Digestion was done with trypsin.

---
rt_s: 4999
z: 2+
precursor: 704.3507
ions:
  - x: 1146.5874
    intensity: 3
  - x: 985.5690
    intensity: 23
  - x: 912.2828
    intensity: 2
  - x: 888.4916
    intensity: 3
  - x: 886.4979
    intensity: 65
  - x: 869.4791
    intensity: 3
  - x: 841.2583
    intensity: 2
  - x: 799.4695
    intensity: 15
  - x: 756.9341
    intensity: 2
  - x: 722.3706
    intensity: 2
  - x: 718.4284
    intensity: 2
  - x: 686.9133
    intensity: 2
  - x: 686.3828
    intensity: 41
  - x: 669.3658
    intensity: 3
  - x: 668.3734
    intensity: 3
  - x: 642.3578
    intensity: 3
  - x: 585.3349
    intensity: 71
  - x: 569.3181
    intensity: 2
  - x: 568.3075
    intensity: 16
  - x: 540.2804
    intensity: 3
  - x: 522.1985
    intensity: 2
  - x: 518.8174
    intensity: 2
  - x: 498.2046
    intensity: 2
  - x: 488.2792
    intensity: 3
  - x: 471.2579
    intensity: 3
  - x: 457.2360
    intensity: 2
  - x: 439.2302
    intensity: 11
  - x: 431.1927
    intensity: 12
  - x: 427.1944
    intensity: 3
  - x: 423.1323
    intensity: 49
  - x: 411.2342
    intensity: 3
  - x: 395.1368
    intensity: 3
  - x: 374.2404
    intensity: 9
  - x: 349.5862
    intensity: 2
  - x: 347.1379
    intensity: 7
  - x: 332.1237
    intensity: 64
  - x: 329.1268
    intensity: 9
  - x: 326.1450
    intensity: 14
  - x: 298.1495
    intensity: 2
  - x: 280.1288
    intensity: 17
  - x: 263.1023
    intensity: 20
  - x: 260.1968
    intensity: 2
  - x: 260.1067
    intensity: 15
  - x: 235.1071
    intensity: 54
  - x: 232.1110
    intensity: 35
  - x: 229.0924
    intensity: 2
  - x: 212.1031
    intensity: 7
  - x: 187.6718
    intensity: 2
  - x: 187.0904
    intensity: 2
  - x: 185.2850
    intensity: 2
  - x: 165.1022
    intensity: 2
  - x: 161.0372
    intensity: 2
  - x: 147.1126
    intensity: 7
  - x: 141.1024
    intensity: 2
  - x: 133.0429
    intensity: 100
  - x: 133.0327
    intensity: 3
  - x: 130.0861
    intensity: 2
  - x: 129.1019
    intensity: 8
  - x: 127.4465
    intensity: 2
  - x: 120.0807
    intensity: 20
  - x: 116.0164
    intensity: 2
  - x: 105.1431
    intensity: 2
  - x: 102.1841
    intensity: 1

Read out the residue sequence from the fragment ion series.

From precursor m/z 704.3507 and charge 2+, the neutral mass comes to 1406.687 Da.

Start at 19.018 (water plus a proton) and follow the y series from the C-terminus:
y1 147.1126: +128.0948 = K
y2 260.1968: +113.0842 = L/I
y3 374.2404: +114.0436 = N
y4 488.2792: +114.0388 = N
y5 585.3349: +97.0557 = P
y6 686.3828: +101.0479 = T
y7 799.4695: +113.0867 = L/I
y8 886.4979: +87.0284 = S
y9 985.5690: +99.0711 = V
Last y ion to MH+: 422.13 = a gap of unknown composition

Series: b; read from: N-terminus; start: a proton (1.007):
b2 263.1023: +262.0950 = perhaps D + F, or M + M (order unknown)
b3 423.1323: +160.0300 = C(+57.02)
b4 522.1985: +99.0662 = V

Result: <gap 262.0950>C(cam)VSLTPNNLK, incomplete where a mass is shown. Leu and Ile weigh the same, so both are written L.

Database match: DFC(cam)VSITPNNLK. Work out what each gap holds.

The gap of 262.0950 is DF, calculated 262.095.
Total: 1406.686 Da calculated, 1406.687 Da from the precursor.

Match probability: 0.99
Peak labels: 120.0807 is imm F | 129.1019 is y1-H2O | 130.0861 is y1-NH3 | 133.0429 is imm C(cam) | 147.1126 is y1 | 212.1031 is int PN | 229.0924 is int NN | 232.1110 is int C(cam)V-CO | 235.1071 is a2 | 260.1067 is int C(cam)V | 260.1968 is y2 | 263.1023 is b2 | 326.1450 is int PNN | 329.1268 is int C(cam)VS-H2O | 347.1379 is int C(cam)VS | 374.2404 is y3 | 395.1368 is a3 | 423.1323 is b3 | 427.1944 is int TPNN | 439.2302 is int PNNL | 471.2579 is y4-NH3 | 488.2792 is y4 | 522.1985 is b4 | 568.3075 is y5-NH3 | 585.3349 is y5 | 668.3734 is y6-H2O | 686.3828 is y6 | 799.4695 is y7 | 869.4791 is y8-NH3 | 886.4979 is y8 | 985.5690 is y9